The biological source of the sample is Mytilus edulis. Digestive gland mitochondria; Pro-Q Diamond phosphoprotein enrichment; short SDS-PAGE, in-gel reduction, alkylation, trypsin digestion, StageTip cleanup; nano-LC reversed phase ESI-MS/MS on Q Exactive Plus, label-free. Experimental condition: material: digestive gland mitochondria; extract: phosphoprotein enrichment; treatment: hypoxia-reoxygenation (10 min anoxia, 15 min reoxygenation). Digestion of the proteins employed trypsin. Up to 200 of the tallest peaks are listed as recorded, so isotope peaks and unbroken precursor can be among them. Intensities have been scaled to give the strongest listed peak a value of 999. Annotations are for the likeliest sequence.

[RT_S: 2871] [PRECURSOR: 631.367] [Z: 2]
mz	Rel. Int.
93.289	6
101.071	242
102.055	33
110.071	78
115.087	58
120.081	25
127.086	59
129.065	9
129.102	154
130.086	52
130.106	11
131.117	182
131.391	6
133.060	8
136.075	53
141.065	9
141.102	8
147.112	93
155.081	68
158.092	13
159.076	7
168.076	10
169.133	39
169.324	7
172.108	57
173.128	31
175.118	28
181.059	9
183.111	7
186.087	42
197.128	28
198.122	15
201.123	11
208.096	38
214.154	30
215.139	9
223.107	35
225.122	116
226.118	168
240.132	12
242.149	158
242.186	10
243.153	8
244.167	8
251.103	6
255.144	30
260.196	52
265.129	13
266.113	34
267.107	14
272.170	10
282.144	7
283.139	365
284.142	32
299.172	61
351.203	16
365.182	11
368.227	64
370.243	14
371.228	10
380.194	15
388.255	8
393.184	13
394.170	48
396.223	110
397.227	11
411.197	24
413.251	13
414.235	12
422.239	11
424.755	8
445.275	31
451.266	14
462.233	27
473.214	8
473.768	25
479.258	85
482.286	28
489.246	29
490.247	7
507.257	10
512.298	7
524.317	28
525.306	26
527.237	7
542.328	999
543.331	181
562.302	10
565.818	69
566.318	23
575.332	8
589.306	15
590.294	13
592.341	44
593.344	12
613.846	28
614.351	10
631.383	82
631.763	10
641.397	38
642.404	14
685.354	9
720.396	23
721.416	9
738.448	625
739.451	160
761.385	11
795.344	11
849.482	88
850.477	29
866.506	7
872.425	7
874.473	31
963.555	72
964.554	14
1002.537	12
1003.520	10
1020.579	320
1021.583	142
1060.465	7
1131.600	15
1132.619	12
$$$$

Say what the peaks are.
101.071 (imm. Q), 127.086 (internal GP-CO), 129.102 (y1-H2O), 130.086 (y1-NH3), 130.106 (y1-H2O+i), 147.112 (y1), 155.081 (internal GP), 158.092 (internal QG-CO), 169.133 (internal PV-CO), 186.087 (internal QG), 197.128 (internal PV), 198.122 (internal PQ-CO), 214.154 (a2), 225.122 (b2-NH3), 226.118 (internal PQ), 242.149 (b2), 242.186 (y2-H2O), 243.153 (b2+i), 260.196 (y2), 282.144 (b3-NH3), 283.139 (internal QGP), 284.142 (internal QGP+i), 299.172 (b3), 351.203 (internal PVPG), 368.227 (a4), 370.243 (y3-H2O), 371.228 (y3-NH3), 380.194 (internal GPQP), 388.255 (y3), 396.223 (b4), 397.227 (b4+i), 411.197 (internal QGPQ), 422.239 (internal PQPV), 445.275 (y4), 473.768 (y9-NH3(2+)), 479.258 (internal PVPGQ), 482.286 (y9(2+)), 507.257 (b5-NH3), 525.306 (y5-NH3), 542.328 (y5), 543.331 (y5+i), 592.341 (internal PVPGQI), 593.344 (internal PVPGQI+i), 641.397 (y6), 642.404 (y6+i), 720.396 (b7), 721.416 (y7-NH3), 738.448 (y7), 739.451 (y7+i), 849.482 (y8-NH3), 866.506 (y8), 874.473 (b9), 963.555 (y9), 964.554 (y9+i), 1002.537 (b10), 1020.579 (y10), 1021.583 (y10+i)

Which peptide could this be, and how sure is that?
* IQGPQPVPGQIK (prob. 99%)

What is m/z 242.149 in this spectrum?
m/z 242.149 represents b2, namely the first 2 residues (IQ), charge 1+.

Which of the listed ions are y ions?
y1, y2, y3, y4, y5, y6, y7, y8, y9 and y10.

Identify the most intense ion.
Peak at m/z 542.328, assigned y5: the last 5 residues (PGQIK), charge 1+.

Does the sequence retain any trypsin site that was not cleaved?
It has none.